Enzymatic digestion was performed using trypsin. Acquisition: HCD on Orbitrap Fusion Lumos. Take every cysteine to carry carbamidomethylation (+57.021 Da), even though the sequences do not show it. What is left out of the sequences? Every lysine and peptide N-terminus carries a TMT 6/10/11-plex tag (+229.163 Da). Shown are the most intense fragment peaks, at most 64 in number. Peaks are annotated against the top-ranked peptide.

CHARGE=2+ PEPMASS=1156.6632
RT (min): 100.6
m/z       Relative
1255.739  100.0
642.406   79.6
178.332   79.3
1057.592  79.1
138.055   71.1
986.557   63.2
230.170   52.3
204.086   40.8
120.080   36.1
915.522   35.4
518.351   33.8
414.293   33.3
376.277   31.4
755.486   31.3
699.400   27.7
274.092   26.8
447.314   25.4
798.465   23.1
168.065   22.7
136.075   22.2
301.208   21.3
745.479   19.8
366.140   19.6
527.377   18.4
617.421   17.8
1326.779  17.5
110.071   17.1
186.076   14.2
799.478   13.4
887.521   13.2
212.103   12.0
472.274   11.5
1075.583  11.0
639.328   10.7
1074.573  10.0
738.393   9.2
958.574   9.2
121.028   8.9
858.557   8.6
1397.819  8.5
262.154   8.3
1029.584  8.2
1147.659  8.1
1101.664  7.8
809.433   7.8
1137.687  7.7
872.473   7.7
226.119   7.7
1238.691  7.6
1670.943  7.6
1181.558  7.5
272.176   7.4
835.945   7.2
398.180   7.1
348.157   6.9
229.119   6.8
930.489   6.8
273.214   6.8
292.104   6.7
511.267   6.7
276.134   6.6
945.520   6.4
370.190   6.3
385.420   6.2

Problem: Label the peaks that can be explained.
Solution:
- 1255.739: y10
- 642.406: b4
- 1057.592: b8
- 986.557: b7
- 230.170: whole tag
- 915.522: b6
- 518.351: y3
- 414.293: b2
- 376.277: y1
- 755.486: b5
- 447.314: y2
- 301.208: b1
- 745.479: y5
- 527.377: b3
- 617.421: y4
- 1326.779: y11
- 887.521: a6
- 212.103: internal PGG
- 639.328: internal PGGWLQ
- 858.557: y6
- 1397.819: y12
- 1147.659: prec-H2O^2
- 1101.664: y8
- 226.119: internal APG
- 1670.943: y14
- 229.119: internal LD
- 273.214: a1
- 511.267: internal PGGWL

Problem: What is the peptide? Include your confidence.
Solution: ALLDLCAAPGGWLQVAAK (99%)

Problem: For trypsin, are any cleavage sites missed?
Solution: None.